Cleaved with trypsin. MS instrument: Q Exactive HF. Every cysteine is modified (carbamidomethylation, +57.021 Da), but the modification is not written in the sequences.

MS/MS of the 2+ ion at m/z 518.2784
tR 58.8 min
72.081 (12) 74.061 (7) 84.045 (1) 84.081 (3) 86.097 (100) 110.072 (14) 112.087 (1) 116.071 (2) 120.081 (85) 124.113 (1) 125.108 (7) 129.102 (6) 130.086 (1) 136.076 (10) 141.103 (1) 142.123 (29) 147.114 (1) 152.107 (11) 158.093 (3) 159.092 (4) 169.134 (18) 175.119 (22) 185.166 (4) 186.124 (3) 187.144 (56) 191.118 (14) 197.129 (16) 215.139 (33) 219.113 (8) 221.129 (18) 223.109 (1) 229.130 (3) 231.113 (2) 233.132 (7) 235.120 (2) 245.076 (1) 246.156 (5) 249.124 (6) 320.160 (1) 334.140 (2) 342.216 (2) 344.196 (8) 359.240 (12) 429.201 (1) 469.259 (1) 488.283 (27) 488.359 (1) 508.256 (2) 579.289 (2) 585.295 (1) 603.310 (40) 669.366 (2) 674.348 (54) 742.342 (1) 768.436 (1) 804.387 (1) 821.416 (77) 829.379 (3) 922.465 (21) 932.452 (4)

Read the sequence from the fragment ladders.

Converting the precursor at m/z 518.2784 (2+) to neutral mass gives 1034.542 Da.

y ions in order from the C-terminus, measured from water plus a proton (19.018):
y1 175.119: +156.101 = R
y2 246.156: +71.037 = A
y3 359.240: +113.084 = L/I
y4 488.283: +129.043 = E
y5 603.310: +115.027 = D
y6 674.348: +71.038 = A
y7 821.416: +147.068 = F
y8 922.465: +101.049 = T
Gap between the last y ion and the whole peptide (MH+): 113.08 = L/I

The assignment is LTFADELAR, and calculation gives its mass as 1034.540 Da. Note that the steps do not separate L from I.

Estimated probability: 0.99
Annotation: 74.06 -> T immonium, 84.05 -> E-H2O immonium, 86.10 -> L/I immonium, 112.09 -> R-NH3 immonium, 120.08 -> F immonium, 158.09 -> y1-NH3, 175.12 -> y1, 187.14 -> a2, 191.12 -> FA-CO internal, 197.13 -> b2-H2O, 215.14 -> b2, 219.11 -> FA internal, 221.13 -> TF-CO internal, 229.13 -> y2-NH3, 231.11 -> TF-H2O internal, 245.08 -> DE internal, 246.16 -> y2, 249.12 -> TF internal, 320.16 -> TFA internal, 334.14 -> FAD internal, 342.22 -> y3-NH3, 344.20 -> b3-H2O, 359.24 -> y3, 429.20 -> ADEL internal, 488.28 -> y4, 585.30 -> y5-H2O, 603.31 -> y5, 674.35 -> y6, 804.39 -> y7-NH3, 821.42 -> y7, 922.47 -> y8